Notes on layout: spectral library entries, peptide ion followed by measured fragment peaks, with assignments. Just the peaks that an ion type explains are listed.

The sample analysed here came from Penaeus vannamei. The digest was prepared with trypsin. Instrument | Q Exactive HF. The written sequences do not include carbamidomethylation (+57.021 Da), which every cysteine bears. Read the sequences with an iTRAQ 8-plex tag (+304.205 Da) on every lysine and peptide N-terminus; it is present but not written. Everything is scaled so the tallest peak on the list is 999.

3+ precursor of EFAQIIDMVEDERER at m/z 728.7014
pk 101.071 329 imm Q
pk 104.053 178 imm M
pk 175.119 531 y1
pk 230.635 308 y3²⁺
pk 286.149 226 y2-H2O
pk 295.156 860 y4²⁺
pk 352.669 198 y5²⁺
pk 434.251 674 b1
pk 460.260 173 y3
pk 532.245 999 y8²⁺
pk 581.325 486 b2
pk 589.312 401 y4
pk 652.363 466 b3
pk 780.417 700 b4
pk 816.346 191 y6-NH3
pk 875.924 244 y14²⁺
pk 893.500 317 b5
pk 932.439 213 y7
pk 1121.602 188 b7
pk 1161.488 177 y9-NH3
Certainty: 99%